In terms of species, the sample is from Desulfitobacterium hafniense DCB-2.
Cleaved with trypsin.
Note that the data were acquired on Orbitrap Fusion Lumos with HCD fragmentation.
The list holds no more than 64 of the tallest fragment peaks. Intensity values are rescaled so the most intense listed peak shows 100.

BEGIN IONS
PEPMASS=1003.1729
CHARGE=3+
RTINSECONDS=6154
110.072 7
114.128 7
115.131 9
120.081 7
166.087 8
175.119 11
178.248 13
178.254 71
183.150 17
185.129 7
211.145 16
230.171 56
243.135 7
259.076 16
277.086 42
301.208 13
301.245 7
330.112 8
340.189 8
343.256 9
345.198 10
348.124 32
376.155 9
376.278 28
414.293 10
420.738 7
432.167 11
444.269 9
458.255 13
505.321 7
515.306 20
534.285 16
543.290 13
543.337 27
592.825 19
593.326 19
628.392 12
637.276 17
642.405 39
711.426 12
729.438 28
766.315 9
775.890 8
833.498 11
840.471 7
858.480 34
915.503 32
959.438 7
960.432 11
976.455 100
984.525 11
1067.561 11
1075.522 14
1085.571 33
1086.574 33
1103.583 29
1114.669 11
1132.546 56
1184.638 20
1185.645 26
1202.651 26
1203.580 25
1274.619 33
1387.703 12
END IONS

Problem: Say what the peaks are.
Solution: y1 175.119 | internal-PL-CO 183.150 | internal-AI 185.129 | internal-PL 211.145 | tag ion 230.171 | internal-IE 243.135 | internal-M(ox)E-H2O 259.076 | internal-M(ox)E 277.086 | b1 301.208 | internal-M(ox)EA-H2O 330.112 | internal-PLE 340.189 | internal-M(ox)EA 348.124 | internal-VM(ox)E 376.155 | b2 414.293 | y4-NH3 432.167 | b3 543.337 | y6 637.276 | b4 642.405 | b5-H2O 711.426 | b5 729.438 | y7 766.315 | b6-H2O 840.471 | b6 858.480 | b7 915.503 | y9-NH3 959.438 | y9 976.455 | b8-H2O 984.525 | y10 1075.522 | b9-H2O 1085.571 | b9-H2O+i 1086.574 | b9 1103.583 | y11 1132.546 | b10-H2O 1184.638 | b10-H2O+i 1185.645 | b10 1202.651 | y12 1203.580 | y13 1274.619 | y14 1387.703

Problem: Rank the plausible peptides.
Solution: (tmt)-AIEVSEGSTVM(ox)EAAIAAGVPLESTC(cam)GGR
Assignment confidence: secure
Also possible: none